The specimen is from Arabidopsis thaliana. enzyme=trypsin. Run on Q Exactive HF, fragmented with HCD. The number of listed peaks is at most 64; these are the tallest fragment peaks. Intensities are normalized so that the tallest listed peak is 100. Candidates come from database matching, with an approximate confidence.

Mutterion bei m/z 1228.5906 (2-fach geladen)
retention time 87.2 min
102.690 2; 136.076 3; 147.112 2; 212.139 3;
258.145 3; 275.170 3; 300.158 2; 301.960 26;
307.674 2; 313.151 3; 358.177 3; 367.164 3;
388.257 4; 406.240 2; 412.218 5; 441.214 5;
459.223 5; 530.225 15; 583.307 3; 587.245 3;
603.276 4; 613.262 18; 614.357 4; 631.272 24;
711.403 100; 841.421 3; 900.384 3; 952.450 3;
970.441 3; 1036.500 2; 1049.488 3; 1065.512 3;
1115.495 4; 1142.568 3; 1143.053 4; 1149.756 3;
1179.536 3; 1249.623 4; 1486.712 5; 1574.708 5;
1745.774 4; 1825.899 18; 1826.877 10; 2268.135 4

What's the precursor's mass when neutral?
The m/z less the proton mass (1.00728), all multiplied by 2, is 2455.167 Da.

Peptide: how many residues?
It contains 21 residues.

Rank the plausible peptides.
N[Deamidated]GPPYTPLEFEQQQDPPELQK 0.95

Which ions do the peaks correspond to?
m/z 136.08: Imm-Y
m/z 147.11: y1
m/z 258.15: y2-NH3
m/z 275.17: y2
m/z 358.18: internal PPY
m/z 367.16: b4
m/z 388.26: y3
m/z 459.22: internal PPYT
m/z 530.23: b5
m/z 603.28: a6
m/z 613.26: b6-H2O
m/z 614.36: y5
m/z 631.27: b6
m/z 711.40: y6
m/z 841.42: b8
m/z 952.45: b9-H2O
m/z 970.44: b9
m/z 1036.50: y17-H2O(2+)
m/z 1065.51: y9-NH3
m/z 1142.57: y19(2+)
m/z 1486.71: y12
m/z 1745.77: b15
m/z 1825.90: y15

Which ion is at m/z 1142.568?
The peak at m/z 1142.568 is y19(2+): the last 19 residues (PPYTPLEFEQQQDPPELQK), charge 2+.

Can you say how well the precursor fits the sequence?
The calculated m/z is 1228.5844, so the error is +5.0 ppm.